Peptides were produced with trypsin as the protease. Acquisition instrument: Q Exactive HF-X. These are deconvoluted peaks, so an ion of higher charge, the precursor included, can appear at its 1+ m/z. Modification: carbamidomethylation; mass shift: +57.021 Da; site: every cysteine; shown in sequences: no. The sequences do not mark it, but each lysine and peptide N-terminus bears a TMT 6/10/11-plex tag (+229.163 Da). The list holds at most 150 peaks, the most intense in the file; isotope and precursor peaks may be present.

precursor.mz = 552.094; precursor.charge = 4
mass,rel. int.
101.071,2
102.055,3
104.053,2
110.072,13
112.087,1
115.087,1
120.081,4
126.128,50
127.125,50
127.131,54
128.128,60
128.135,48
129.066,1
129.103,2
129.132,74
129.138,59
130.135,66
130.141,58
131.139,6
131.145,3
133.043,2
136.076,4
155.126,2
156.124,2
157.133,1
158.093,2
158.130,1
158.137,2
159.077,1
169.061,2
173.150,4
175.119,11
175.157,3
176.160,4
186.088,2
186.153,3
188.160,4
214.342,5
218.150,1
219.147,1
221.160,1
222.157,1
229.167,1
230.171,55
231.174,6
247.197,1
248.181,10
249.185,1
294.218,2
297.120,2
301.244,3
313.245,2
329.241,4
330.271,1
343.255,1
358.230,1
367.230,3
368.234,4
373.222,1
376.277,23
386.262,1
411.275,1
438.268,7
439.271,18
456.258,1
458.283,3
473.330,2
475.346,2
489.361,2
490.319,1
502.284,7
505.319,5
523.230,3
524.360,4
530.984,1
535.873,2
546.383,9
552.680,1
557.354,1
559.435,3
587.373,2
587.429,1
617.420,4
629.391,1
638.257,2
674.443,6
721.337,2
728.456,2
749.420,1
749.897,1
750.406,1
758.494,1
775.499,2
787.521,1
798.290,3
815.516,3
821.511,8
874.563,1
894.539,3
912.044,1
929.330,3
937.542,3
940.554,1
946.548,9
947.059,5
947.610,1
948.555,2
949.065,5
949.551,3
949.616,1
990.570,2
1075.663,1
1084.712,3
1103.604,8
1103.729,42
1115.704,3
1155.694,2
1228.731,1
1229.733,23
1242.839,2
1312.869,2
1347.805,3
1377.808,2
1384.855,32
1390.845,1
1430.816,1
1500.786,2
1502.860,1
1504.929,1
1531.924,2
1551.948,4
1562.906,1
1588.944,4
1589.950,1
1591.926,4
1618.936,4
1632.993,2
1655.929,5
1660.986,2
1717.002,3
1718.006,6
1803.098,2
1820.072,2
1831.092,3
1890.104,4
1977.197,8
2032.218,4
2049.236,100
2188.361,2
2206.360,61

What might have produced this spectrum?
KGGGGPKDFGAGLK, 99%

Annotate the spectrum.
129.132 reporter ion, 130.135 reporter ion, 128.128 reporter ion, 129.138 reporter ion, 130.141 reporter ion, 230.171 whole tag, 127.131 reporter ion, 126.128 reporter ion, 127.125 reporter ion, 128.135 reporter ion, 1384.855 b(8), 376.277 y(1), 546.383 y(3), 821.511 y(6), 231.174 whole tag+i, 674.443 y(5), 1718.006 b(12)+i, 131.139 reporter ion, 1618.936 y(13), 120.081 Imm-F, 1588.944 b(10), 617.420 y(4), 1717.002 b(12), 559.435 a(1), 815.516 b(5), 131.145 reporter ion, 489.361 y(2), 1531.924 b(9), 294.218 b(1)^2, 787.521 a(5), 758.494 b(4), 1390.845 y(9), 1589.950 b(10)+i, 587.429 b(1)

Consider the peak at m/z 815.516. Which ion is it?
mz=815.516; ion=b(5); description=the first 5 residues (KGGGG), charge 1+

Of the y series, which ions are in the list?
y1, y2, y3, y4, y5, y6, y9 and y13.

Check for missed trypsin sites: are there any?
Uncut after K1 and K7; total 2.